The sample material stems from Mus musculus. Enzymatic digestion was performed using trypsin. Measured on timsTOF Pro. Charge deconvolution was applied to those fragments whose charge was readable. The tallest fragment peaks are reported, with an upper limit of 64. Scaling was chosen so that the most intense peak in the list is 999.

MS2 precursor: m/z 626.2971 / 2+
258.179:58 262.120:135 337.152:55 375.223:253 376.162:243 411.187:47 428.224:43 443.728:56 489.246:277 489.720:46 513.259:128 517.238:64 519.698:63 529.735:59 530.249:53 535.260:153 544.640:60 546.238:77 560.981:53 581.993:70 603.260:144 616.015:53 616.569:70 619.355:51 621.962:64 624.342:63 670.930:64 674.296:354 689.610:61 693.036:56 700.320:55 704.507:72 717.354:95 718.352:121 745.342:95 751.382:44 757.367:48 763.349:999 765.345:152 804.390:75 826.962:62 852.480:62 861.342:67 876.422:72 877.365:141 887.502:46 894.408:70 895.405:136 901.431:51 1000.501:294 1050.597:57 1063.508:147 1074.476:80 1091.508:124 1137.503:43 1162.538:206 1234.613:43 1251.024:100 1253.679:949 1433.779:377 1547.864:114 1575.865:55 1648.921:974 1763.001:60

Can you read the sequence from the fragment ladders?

The precursor ion at m/z 626.2971 carries charge 2+, so its neutral mass is 1250.580 Da.

y ladder as read from the C-terminus, with water plus a proton (19.018) as the base:
y ion 375.223: +356.205 = an unread stretch
y ion 535.260: +160.037 = C(+57.02)
y ion 763.349: +228.089 = possibly M + P, or N + N (order not shown)
y ion 876.422: +113.073 = L/I
Subtracting the last y ion from MH+: 375.16 = an unread stretch

Take a proton (1.007) as the start and read the b series from the N-terminus:
b2 262.120: +261.113 = possibly F + N (order not shown)
b3 376.162: +114.042 = N
b4 489.246: +113.084 = L/I
b ion 877.365: +388.119 = an unread stretch
b ion 1091.508: +214.143 = possibly L/I + T (order not shown)
b ion 1162.538: +71.030 = A
Final b -> MH+ less water: 71.04 = A

Sequence with mass gaps: (261.113 Da)NL(228.089 Da)C(cam)(214.143 Da)AA. L stands for leucine or isoleucine, which have the same mass.

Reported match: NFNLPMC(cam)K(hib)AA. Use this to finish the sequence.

NF accounts for the 261.113 gap (calc. 261.111).
PM accounts for the 228.089 gap (calc. 228.093).
K(hib) accounts for the 214.143 gap (calc. 214.132).
Peptide mass: 1250.579 Da (calculated).

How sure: fairly high
Matched peaks: 262.120 is b2+, 375.223 is y3+, 376.162 is b3+, 489.246 is b4+, 535.260 is y4+, 603.260 is int. PMC(cam)K(hib), 674.296 is int. PMC(cam)K(hib)A, 700.320 is b6-NH3+, 763.349 is y6+, 876.422 is y7+, 877.365 is b7+, 1063.508 is a8+, 1074.476 is b8-NH3+, 1091.508 is b8+, 1162.538 is b9+